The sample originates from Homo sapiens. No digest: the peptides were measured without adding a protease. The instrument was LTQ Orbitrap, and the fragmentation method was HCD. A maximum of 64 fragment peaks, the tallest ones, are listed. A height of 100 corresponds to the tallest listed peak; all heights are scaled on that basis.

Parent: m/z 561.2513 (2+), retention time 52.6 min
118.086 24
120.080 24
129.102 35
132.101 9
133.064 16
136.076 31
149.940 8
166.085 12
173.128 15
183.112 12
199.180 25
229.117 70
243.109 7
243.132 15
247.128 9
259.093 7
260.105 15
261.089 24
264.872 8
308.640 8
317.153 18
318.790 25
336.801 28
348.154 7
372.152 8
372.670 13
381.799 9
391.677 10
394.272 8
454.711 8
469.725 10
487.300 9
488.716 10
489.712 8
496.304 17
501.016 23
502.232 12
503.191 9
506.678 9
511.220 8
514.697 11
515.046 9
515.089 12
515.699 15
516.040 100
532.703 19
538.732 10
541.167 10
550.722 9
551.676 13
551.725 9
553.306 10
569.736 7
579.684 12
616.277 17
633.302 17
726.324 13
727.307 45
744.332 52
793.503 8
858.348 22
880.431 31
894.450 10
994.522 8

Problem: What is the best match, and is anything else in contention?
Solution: QMLENQMEV
Conf.: firm

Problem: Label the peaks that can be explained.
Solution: 118.09 (y1), 229.12 (y2-H2O), 247.13 (y2), 260.11 (b2), 372.15 (internal ENQ), 502.23 (b4), 503.19 (internal ENQM), 616.28 (b5), 726.32 (b6-H2O), 727.31 (b6-NH3), 744.33 (b6), 858.35 (b7-NH3)